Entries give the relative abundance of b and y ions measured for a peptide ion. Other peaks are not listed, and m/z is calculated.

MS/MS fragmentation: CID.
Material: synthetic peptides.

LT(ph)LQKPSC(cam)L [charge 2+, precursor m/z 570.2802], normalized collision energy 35
292.1326:60 [y2]
295.1053:70 [b2]
408.1894:40 [b3]
423.2311:110 [y7²⁺]
476.2173:999 [y4]
504.7328:110 [b8²⁺]
513.7381:70 [y8²⁺]
536.2480:559 [b4]
604.3123:749 [y5]
664.3430:330 [b5]
732.3709:320 [y6]
845.4550:230 [y7]
848.4277:30 [b7]
1008.4584:20 [b8]
1026.4690:40 [y8]

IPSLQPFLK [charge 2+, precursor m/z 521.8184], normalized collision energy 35
211.1441:40 [b2]
298.1761:10 [b3]
411.2602:10 [b4]
416.7500:10 [y7²⁺]
465.2764:999 [y8²⁺]
504.3181:120 [y4]
539.3188:30 [b5]
632.3766:40 [y5]
745.4607:30 [y6]
783.4399:20 [b7]
832.4927:170 [y7]
896.5240:30 [b8]
929.5455:80 [y8]

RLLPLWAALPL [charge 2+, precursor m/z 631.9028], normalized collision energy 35
229.1547:480 [y2]
342.2387:40 [y3]
383.2765:30 [b3]
425.7685:50 [b7²⁺]
461.2871:220 [b8²⁺]
484.3130:20 [y5]
517.8291:260 [b9²⁺]
566.3555:100 [b10²⁺]
779.4927:30 [b6]
850.5298:20 [b7]
880.5291:10 [y8]
921.5669:140 [b8]
1034.6510:999 [b9]

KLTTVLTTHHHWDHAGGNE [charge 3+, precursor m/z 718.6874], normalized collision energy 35
242.1863:30 [b2]
343.2340:20 [b3]
376.1463:20 [y4]
429.7684:20 [b8²⁺]
443.1779:10 [y8²⁺]
447.1834:30 [y5]
498.2979:10 [b9²⁺]
511.7074:30 [y9²⁺]
543.3501:40 [b5]
566.8273:70 [b10²⁺]
580.2368:110 [y10²⁺]
584.2423:180 [y6]
635.3568:140 [b11²⁺]
648.7663:30 [y11²⁺]
656.4341:40 [b6]
699.2693:120 [y7]
728.3964:40 [b12²⁺]
749.8140:90 [y13²⁺]
757.4818:10 [b7]
785.9099:170 [b13²⁺]
806.3560:230 [y14²⁺]
854.4393:170 [b14²⁺]
855.8902:100 [y15²⁺]
858.5295:30 [b8]
885.3486:130 [y8]
889.9579:200 [b15²⁺]
906.4141:210 [y16²⁺]
918.4686:70 [b16²⁺]
946.9794:40 [b17²⁺]
956.9379:999 [y17²⁺]
995.5884:160 [b9]
1004.0008:50 [b18²⁺]
1013.4799:819 [y18²⁺]
1022.4075:110 [y9]
1132.6473:40 [b10]
1159.4664:30 [y10]
1296.5253:10 [y11]

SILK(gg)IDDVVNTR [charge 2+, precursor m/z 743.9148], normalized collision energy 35
276.1666:70 [y2]
314.2074:60 [b3]
352.1903:10 [y6²⁺]
390.2096:260 [y3]
392.7318:10 [b6²⁺]
466.2458:160 [y8²⁺]
489.2780:280 [y4]
499.7795:40 [b8²⁺]
549.3137:20 [b9²⁺]
556.3453:250 [b4]
587.3148:460 [y9²⁺]
588.3464:210 [y5]
606.3351:20 [b10²⁺]
643.8568:999 [y10²⁺]
656.8590:150 [b11²⁺]
669.4294:330 [b5]
700.3988:100 [y11²⁺]
703.3734:290 [y6]
784.4564:150 [b6]
818.4003:669 [y7]
899.4833:90 [b7]
931.4843:919 [y8]
998.5517:180 [b8]
1097.6201:180 [b9]
1173.6222:100 [y9]
1211.6631:70 [b10]
1286.7063:30 [y10]
1312.7107:50 [b11]

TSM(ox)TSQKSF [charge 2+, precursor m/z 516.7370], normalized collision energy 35
166.0863:461 [y1]
189.0870:230 [b2]
253.1183:653 [y2]
336.1224:154 [b3]
381.2133:500 [y3]
390.6815:192 [b7²⁺]
422.6971:807 [y7²⁺]
434.1975:807 [b8²⁺]
437.1701:192 [b4]
466.2131:269 [y8²⁺]
509.2718:269 [y4]
596.3038:500 [y5]
652.2607:307 [b6]
697.3515:845 [y6]
780.3557:768 [b7]
844.3869:653 [y7]
867.3876:999 [b8]

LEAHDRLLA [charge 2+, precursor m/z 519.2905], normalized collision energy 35
203.1390:20 [y2]
243.1339:100 [b2]
314.1711:20 [b3]
361.6826:40 [b6²⁺]
362.7086:180 [y6²⁺]
398.2272:579 [y7²⁺]
418.2247:380 [b7²⁺]
451.2299:50 [b4]
462.7485:80 [y8²⁺]
472.3242:60 [y4]
474.7667:999 [b8²⁺]
566.2569:50 [b5]
587.3511:170 [y5]
722.3580:30 [b6]
724.4100:130 [y6]
795.4471:210 [y7]
835.4421:80 [b7]

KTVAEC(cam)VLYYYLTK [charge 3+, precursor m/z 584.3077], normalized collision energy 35
230.1499:20 [b2]
248.1605:80 [y2]
329.2183:10 [b3]
344.1892:20 [y5²⁺]
345.1680:40 [b6²⁺]
361.2445:60 [y3]
394.7022:150 [b7²⁺]
400.2554:50 [b4]
425.7209:250 [y6²⁺]
451.2442:490 [b8²⁺]
482.2629:300 [y7²⁺]
524.3079:230 [y4]
529.2980:70 [b5]
531.7971:40 [y8²⁺]
532.7759:230 [b9²⁺]
611.8124:40 [y9²⁺]
614.3076:120 [b10²⁺]
676.3337:10 [y10²⁺]
687.3712:490 [y5]
689.3287:130 [b6]
695.8392:70 [b11²⁺]
711.8523:10 [y11²⁺]
752.3812:220 [b12²⁺]
788.3971:450 [b7]
802.9051:130 [b13²⁺]
850.4345:999 [y6]
901.4811:210 [b8]
963.5186:210 [y7]
1062.5870:20 [y8]
1064.5444:30 [b9]

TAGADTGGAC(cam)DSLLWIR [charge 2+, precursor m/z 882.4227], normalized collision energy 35
288.2030:200 [y2]
301.1506:40 [b4]
416.1776:100 [b5]
474.2823:999 [y3]
517.2253:80 [b6]
574.2467:80 [b7]
587.3664:559 [y4]
595.8030:40 [y10²⁺]
631.2682:50 [b8]
674.8375:50 [y12²⁺]
700.4504:180 [y5]
702.3053:160 [b9]
732.3510:50 [y13²⁺]
767.8696:70 [y14²⁺]
787.4825:609 [y6]
796.3803:500 [y15²⁺]
831.8989:80 [y16²⁺]
862.3359:110 [b10]
902.5094:310 [y7]
977.3629:160 [b11]
1062.5400:829 [y8]
1064.3949:110 [b12]
1133.5771:300 [y9]
1177.4790:190 [b13]
1190.5986:519 [y10]
1247.6201:889 [y11]
1290.5631:460 [b14]
1348.6678:589 [y12]
1463.6947:320 [y13]
1476.6423:250 [b15]
1589.7264:200 [b16]
1591.7533:30 [y15]

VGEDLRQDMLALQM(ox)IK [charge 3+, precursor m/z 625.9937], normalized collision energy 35
260.1969:20 [y2]
324.6911:60 [y5²⁺]
360.2097:60 [y6²⁺]
399.7089:20 [b7²⁺]
401.1667:50 [b4]
407.2323:100 [y3]
416.7517:140 [y7²⁺]
457.2223:100 [b8²⁺]
482.2719:40 [y8²⁺]
514.2507:60 [b5]
522.7426:370 [b9²⁺]
535.2908:450 [y4]
539.7854:20 [y9²⁺]
579.2846:709 [b10²⁺]
603.8147:60 [y10²⁺]
614.8032:440 [b11²⁺]
648.3749:699 [y5]
670.3519:40 [b6]
671.3452:260 [b12²⁺]
681.8652:100 [y11²⁺]
719.4120:999 [y6]
735.3745:110 [b13²⁺]
738.4073:130 [y12²⁺]
795.9207:200 [y13²⁺]
798.4105:20 [b7]
808.8922:190 [b14²⁺]
832.4961:330 [y7]
860.4420:200 [y14²⁺]
865.4342:350 [b15²⁺]
888.9528:290 [y15²⁺]
913.4374:50 [b8]
963.5366:30 [y8]
1044.4779:150 [b9]
1157.5619:80 [b10]
1228.5990:40 [b11]

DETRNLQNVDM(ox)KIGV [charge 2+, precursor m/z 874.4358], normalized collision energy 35
389.2124:63 [y7²⁺]
416.2867:42 [y4]
446.2339:11 [y8²⁺]
486.2307:21 [b8²⁺]
502.2256:21 [b4]
535.7649:11 [b9²⁺]
563.3221:242 [y5]
593.2784:21 [b10²⁺]
616.2686:32 [b5]
666.7961:42 [b11²⁺]
678.3491:74 [y6]
729.3526:147 [b6]
730.8436:116 [b12²⁺]
752.4011:242 [y13²⁺]
777.4175:32 [y7]
787.3856:999 [b13²⁺]
815.8963:189 [b14²⁺]
816.9223:252 [y14²⁺]
857.4112:284 [b7]
891.4604:42 [y8]
971.4541:126 [b8]
1019.5190:11 [y9]
1070.5225:431 [b9]
1132.6030:11 [y10]
1185.5494:747 [b10]
1246.6460:11 [y11]
1332.5848:147 [b11]
1460.6798:32 [b12]

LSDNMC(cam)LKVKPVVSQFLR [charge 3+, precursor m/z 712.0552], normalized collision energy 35
288.2030:10 [y2]
316.1503:20 [b3]
424.7531:20 [y7²⁺]
430.1932:30 [b4]
435.2714:20 [y3]
473.2794:350 [y8²⁺]
481.7253:10 [b8²⁺]
531.2595:20 [b9²⁺]
537.3269:160 [y9²⁺]
561.2337:50 [b5]
563.3300:60 [y4]
586.8611:60 [y10²⁺]
595.3070:130 [b10²⁺]
643.8334:30 [b11²⁺]
650.3621:290 [y5]
693.3676:200 [b12²⁺]
721.2643:20 [b6]
742.9018:40 [b13²⁺]
749.4304:310 [y6]
786.4178:20 [b14²⁺]
787.4660:240 [y13²⁺]
834.3484:30 [b7]
848.4988:80 [y7]
850.4471:40 [b15²⁺]
852.9862:80 [y14²⁺]
910.0077:180 [y15²⁺]
923.9813:20 [b16²⁺]
945.5516:999 [y8]
962.4434:90 [b8]
967.5212:430 [y16²⁺]
980.5234:30 [b17²⁺]
1011.0372:270 [y17²⁺]
1061.5118:350 [b9]
1073.6466:30 [y9]
1172.7150:40 [y10]
1189.6068:150 [b10]

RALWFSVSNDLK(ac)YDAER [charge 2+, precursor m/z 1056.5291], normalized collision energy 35
375.1987:330 [y3]
490.2256:30 [y4]
527.3089:20 [b4]
583.2778:10 [y9²⁺]
653.2889:40 [y5]
674.3773:50 [b5]
761.4093:30 [b6]
823.3945:70 [y6]
860.4777:60 [b7]
869.4334:20 [b14²⁺]
886.4179:10 [y14²⁺]
904.9520:10 [b15²⁺]
936.4785:999 [y7]
947.5098:50 [b8]
969.4733:20 [b16²⁺]
978.4785:10 [y16²⁺]
1061.5527:20 [b9]
1165.5483:30 [y9]
1176.5796:869 [b10]
1252.5804:80 [y10]
1289.6637:70 [b11]
1351.6488:40 [y11]
1438.6809:80 [y12]
1459.7692:80 [b12]
1585.7493:50 [y13]
1622.8325:40 [b13]
1737.8595:430 [b14]
1771.8286:30 [y14]
1808.8966:10 [b15]
1884.9126:10 [y15]
1937.9392:80 [b16]
1955.9498:40 [y16]